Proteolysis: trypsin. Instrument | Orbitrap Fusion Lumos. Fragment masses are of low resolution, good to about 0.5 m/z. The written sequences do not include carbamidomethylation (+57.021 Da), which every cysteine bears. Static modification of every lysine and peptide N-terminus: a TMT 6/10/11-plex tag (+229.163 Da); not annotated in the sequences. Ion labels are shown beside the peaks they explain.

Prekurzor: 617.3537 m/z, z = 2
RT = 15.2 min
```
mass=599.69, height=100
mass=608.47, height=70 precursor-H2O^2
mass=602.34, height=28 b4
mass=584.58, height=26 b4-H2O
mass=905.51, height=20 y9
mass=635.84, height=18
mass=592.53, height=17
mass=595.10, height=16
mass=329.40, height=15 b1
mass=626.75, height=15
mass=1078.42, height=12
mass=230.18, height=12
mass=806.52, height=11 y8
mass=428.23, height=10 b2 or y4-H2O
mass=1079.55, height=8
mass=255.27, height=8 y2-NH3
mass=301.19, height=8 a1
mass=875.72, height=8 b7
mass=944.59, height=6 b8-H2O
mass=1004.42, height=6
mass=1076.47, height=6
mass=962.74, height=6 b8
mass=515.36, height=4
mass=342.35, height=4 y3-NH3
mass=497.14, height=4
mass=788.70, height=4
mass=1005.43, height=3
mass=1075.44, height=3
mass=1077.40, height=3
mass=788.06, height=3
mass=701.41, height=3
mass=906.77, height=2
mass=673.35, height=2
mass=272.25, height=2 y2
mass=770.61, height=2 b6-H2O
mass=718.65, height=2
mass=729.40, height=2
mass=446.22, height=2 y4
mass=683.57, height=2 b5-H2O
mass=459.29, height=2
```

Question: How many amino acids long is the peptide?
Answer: The peptide is 10 residues long.

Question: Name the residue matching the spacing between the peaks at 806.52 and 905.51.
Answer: Gap 98.99: valine (V), residue mass 99.07.

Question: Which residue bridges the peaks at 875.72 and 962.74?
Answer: Subtraction gives 87.02, which matches the residue mass of serine (S) (87.03).

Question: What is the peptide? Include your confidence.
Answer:
  VVSSVSSSPR (99%)

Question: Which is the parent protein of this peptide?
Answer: Lysine-specific demethylase 5A (KDM5A, P29375), residues 1324 to 1333.

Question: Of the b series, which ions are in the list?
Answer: b1, b4, b7 and b8.

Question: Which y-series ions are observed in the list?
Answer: y2, y4, y8 and y9.

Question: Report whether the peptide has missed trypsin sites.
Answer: No missed sites.